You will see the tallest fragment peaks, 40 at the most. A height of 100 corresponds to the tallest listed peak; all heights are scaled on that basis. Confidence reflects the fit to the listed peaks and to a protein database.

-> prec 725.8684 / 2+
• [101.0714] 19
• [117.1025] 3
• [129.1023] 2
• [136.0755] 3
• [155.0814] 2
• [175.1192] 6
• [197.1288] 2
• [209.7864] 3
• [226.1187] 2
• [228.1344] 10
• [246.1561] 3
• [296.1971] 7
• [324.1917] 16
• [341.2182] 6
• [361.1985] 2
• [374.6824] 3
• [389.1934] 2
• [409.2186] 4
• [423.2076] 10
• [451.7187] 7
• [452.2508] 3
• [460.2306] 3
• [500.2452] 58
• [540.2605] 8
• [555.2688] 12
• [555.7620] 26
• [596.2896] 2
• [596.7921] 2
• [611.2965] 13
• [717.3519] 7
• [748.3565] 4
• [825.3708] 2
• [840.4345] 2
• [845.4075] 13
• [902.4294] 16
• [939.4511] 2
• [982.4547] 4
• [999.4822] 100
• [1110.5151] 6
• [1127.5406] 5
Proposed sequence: [-17.0265]-QLVQPGPHAMYAR
Confidence in the match: 99%
Modified residues: cyclisation to pyroglutamate on the N-terminus; Formula: C65H99N19O17S; Calculated monoisotopic mass: 1449.7187 Da; Explained intensity: 92%; From protein: Serine protease 27 (PRSS27, Q9BQR3); Protein positions: 94-106
Marked peaks: 999.4822 is y9; 500.2452 is y9^2+; 555.7620 is y10-NH3^2+; 101.0714 is imm. Q; 324.1917 is b3; 902.4294 is y8; 611.2965 is y5; 845.4075 is y7; 228.1344 is int(VQ); 423.2076 is y7^2+; 540.2605 is y4; 451.7187 is y8^2+; 296.1971 is a3; 717.3519 is parent-NH3^2+; 175.1192 is y1; 341.2182 is int(LVQ); 1110.5151 is y10-NH3; 1127.5406 is y10; 982.4547 is y9-NH3; 409.2186 is y3; 748.3565 is y6; 246.1561 is y2; 374.6824 is y6^2+; 460.2306 is int(PGPHA); 452.2508 is b4; 136.0755 is imm. Y; 389.1934 is int(PGPH); 226.1187 is int(QP); 197.1288 is a2; 840.4345 is b8; 155.0814 is int(PG)

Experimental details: The biological source of the sample is Homo sapiens. The sample: material: stimulated saliva; extract: LysC and trypsin digest; method: nano-LC C18 reversed phase, Q Exactive HF, top12 DDA HCD. Proteins were cut into peptides with trypsin. Which fragmentation method? HCD.